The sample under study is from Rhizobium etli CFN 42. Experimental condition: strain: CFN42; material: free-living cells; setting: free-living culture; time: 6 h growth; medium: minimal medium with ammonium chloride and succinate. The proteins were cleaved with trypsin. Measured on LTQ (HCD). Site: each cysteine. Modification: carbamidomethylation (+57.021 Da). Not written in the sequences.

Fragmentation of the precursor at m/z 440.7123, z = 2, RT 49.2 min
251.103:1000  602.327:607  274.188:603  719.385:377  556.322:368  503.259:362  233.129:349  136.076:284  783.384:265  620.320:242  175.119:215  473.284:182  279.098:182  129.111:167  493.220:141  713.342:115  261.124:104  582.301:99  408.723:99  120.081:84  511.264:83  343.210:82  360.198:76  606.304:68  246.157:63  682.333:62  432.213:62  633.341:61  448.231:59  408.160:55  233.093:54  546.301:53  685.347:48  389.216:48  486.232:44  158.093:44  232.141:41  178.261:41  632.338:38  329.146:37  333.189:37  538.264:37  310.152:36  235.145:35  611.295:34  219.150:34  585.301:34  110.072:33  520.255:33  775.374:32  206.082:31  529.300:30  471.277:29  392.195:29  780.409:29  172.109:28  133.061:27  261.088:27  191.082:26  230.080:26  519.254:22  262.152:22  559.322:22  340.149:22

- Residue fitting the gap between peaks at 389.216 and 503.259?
  The two peaks differ by 114.043; this matches asparagine (N), residue mass 114.043.

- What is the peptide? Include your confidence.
  DYVNDVR
Est. probability: 0.99

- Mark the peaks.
  175.119 = y1 +R; 274.188 = y2 +V; 389.216 = y3 +D; 503.259 = y4 +N; 602.327 = y5 +V; 279.098 = b2 +DY; 158.093 = y1-NH3; 486.232 = y4-NH3; 585.301 = y5-NH3; 261.088 = b2-H2O; 251.103 = a2; 230.080 = ND internal; 329.146 = VND internal; 136.076 = imm(Y)

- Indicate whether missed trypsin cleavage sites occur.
  It has none.

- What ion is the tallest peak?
  The m/z 251.103 peak is a2, meaning the first 2 residues (DY), charge 1+, minus CO.

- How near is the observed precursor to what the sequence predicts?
  The calculated m/z equals 440.7116; accordingly, the error equals +1.6 ppm.

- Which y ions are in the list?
  y1, y2, y3, y4 and y5.